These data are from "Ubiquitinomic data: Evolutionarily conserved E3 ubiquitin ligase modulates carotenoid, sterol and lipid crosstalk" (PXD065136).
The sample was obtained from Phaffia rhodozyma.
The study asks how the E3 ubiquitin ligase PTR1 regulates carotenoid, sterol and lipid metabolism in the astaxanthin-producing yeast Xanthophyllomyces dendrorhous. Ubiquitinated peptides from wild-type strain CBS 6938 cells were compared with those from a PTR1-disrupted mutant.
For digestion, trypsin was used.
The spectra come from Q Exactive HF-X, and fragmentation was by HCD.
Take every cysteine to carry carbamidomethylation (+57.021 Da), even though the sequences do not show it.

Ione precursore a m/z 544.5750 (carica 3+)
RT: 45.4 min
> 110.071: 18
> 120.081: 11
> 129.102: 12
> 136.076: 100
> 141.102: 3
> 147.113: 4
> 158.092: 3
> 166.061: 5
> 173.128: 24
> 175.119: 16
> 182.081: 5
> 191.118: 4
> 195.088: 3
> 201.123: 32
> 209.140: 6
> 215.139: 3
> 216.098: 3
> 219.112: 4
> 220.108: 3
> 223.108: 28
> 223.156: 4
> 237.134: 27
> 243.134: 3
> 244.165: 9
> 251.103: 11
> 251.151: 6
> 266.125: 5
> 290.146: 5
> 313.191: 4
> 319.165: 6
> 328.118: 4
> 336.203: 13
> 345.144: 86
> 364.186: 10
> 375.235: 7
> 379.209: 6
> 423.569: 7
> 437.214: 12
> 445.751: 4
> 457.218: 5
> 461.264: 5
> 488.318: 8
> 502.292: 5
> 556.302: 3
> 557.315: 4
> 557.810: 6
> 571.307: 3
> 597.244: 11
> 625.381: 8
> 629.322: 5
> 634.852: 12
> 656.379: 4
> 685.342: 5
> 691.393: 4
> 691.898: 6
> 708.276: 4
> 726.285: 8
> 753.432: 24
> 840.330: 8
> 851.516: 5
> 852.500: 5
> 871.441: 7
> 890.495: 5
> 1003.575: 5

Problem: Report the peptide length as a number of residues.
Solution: Residue count: 12.

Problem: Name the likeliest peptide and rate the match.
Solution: GSK(+114.04)ELYNECFDR [almost certain]

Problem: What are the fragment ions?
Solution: F immonium = 120.081, Y immonium = 136.076, y1-NH3 = 158.092, y1 = 175.119, y3²⁺ = 219.112, y2 = 290.146, y3 = 437.214, y4 = 597.244, b5 = 629.322, y5-H2O = 708.276, y5 = 726.285, y6 = 840.330
Probably mixed in: SYLHQLHQHILSR (3+), giving b2 = 251.103, b3 = 364.186, y3 = 375.235, y4 = 488.318, y5 = 625.381, y6 = 753.432, y7 = 890.495, y8 = 1003.575